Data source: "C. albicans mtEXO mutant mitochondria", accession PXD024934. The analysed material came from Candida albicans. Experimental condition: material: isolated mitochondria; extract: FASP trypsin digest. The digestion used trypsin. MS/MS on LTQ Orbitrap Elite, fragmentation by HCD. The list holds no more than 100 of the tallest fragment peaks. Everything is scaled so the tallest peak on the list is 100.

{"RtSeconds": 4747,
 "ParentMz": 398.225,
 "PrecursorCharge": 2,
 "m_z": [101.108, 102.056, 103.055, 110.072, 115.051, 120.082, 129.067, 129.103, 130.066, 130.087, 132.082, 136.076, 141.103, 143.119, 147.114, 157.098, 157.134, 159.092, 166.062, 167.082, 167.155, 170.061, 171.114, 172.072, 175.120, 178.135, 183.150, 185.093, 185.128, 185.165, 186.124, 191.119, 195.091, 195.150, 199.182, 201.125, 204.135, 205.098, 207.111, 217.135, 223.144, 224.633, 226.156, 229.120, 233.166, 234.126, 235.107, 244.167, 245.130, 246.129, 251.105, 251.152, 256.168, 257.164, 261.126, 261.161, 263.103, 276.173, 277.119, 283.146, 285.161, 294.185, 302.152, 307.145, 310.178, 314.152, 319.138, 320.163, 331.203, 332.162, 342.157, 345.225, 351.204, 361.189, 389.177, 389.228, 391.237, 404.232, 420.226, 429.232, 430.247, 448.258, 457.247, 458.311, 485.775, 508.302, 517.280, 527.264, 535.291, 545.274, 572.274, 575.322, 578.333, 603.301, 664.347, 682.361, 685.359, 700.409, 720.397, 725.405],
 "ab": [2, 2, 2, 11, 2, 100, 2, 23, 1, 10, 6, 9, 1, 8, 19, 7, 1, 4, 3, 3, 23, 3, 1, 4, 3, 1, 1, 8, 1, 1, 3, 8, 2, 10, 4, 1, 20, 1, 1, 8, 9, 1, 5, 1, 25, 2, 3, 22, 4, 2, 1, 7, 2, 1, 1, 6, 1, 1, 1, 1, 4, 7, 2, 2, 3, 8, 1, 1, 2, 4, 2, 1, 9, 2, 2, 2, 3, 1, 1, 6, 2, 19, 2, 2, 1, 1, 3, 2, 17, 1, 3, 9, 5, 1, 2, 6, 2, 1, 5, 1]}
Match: LFSPFGK
Confidence: high, 99%
Mods: none
Elemental formula: C40H58N8O9
Intensity explained: 56%
Cleavages seen: 6 of 6
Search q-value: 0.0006
Protein match: Polyadenylate-binding protein, cytoplasmic and nuclear (PAB1, Q5AI15)
Observed mass: 794.435 Da
Stretches of unproven order: none
Ions assigned: {"K immonium": 101.108, "F immonium": 120.082, "y1-H2O": 129.103, "y1-NH3": 130.087, "y1": 147.114, "internal-SP-CO": 157.098, "internal-SP-H2O": 167.082, "internal-SP": 185.093, "y2-H2O": 186.124, "y2": 204.135, "internal-FG": 205.098, "internal-PF-CO": 217.135, "y4²⁺": 224.633, "a2": 233.166, "internal-FS": 235.107, "internal-PF": 245.130, "b2": 261.161, "internal-PFG": 302.152, "internal-FSP-H2O": 314.152, "internal-FSP": 332.162, "y3": 351.204, "y4-H2O": 430.247, "y4": 448.258, "y5-H2O": 517.280, "y5": 535.291, "y6-H2O": 664.347, "y6": 682.361}